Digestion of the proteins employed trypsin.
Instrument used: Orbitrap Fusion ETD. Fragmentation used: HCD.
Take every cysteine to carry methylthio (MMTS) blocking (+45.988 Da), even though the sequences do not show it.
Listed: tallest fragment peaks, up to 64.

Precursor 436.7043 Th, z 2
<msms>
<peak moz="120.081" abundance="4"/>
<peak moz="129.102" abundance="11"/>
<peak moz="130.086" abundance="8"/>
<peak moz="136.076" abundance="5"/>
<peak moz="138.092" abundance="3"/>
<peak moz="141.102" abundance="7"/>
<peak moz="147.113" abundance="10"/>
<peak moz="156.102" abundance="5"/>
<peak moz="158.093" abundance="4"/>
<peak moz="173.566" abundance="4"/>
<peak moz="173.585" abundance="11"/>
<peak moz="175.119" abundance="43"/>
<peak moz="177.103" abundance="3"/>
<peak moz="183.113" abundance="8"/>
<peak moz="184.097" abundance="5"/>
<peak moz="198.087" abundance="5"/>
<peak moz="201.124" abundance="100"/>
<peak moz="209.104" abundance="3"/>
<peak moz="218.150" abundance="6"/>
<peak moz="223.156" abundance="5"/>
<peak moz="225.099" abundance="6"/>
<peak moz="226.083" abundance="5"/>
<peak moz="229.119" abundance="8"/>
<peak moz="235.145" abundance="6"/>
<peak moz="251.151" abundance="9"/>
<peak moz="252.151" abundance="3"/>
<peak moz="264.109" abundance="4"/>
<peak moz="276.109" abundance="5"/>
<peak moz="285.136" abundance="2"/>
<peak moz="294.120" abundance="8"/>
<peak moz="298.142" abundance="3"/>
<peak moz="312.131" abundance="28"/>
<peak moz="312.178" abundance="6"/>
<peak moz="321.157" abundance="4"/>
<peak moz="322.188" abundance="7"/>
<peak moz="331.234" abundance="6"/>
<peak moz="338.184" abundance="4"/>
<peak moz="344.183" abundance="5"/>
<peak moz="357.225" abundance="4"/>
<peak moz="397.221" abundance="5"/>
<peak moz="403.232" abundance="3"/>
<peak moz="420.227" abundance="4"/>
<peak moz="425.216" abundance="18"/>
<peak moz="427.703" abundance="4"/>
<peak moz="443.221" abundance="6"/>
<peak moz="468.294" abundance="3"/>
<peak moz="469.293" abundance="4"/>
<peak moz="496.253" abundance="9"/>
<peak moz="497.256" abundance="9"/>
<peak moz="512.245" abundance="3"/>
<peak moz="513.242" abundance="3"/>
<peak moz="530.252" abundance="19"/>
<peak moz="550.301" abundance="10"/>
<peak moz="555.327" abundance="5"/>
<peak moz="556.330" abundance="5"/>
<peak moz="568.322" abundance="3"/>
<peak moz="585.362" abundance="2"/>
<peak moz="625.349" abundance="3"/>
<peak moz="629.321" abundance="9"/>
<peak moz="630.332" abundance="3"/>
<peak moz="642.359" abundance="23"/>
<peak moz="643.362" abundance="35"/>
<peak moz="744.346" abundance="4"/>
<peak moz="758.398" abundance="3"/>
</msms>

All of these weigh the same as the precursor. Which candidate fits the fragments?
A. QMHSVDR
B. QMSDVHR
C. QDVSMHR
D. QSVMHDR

Candidate C: QDVSMHR.

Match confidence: almost certain
Fragment annotation: 175.119 is y1, 312.178 is y2, 443.221 is y3, 530.252 is y4, 629.321 is y5, 744.346 is y6, 158.093 is y1-NH3, 512.245 is y4-H2O, 226.083 is b2-H2O, 427.703 is precursor-H2O++